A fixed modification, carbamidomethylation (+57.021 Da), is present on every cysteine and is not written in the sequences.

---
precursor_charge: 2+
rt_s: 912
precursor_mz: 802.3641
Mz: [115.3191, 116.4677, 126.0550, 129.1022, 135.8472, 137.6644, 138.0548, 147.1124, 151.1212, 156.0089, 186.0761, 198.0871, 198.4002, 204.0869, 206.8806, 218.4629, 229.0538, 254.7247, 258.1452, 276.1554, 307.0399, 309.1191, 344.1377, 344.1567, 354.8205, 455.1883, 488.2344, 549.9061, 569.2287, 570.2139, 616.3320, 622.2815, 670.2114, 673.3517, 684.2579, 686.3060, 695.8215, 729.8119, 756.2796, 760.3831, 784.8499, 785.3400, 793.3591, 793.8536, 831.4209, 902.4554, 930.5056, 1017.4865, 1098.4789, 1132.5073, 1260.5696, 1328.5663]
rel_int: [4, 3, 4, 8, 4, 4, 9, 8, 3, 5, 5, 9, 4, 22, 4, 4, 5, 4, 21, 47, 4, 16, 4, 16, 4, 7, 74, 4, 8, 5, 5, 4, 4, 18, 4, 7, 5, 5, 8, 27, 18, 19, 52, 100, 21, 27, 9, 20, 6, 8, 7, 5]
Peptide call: QSQQDDAASGKPDEK (prob. 0.99)
Modifications: none | Elemental formula: C63H102N20O29 | Monoisotopic mass: 1602.7122 Da | Error: +0.9 ppm | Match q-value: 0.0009 | Species: Porites lobata | Residues whose order the peaks leave open: Q1-Q3, P12-D13
Marked peaks: {"129.10": "y1-H2O", "147.11": "y1", "198.09": "b2-H2O", "258.15": "y2-H2O", "276.16": "y2", "344.16": "b3", "455.19": "b4-NH3", "488.23": "y4", "569.23": "b5-H2O", "570.21": "b5-NH3", "616.33": "y5", "622.28": "y12-NH3++", "673.35": "y6", "684.26": "b6-H2O", "686.31": "y13-NH3++", "756.28": "b7-NH3", "760.38": "y7", "793.36": "prec-H2O++", "793.85": "prec-NH3++", "831.42": "y8", "902.46": "y9", "1017.49": "y10", "1098.48": "b11-H2O", "1132.51": "y11", "1260.57": "y12", "1328.57": "b13"}

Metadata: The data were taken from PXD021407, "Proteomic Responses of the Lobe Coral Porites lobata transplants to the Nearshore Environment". The specimen is from Porites lobata. Proteins were cut into peptides with trypsin. Peptides were fragmented with HCD and the spectra were recorded on Q Exactive.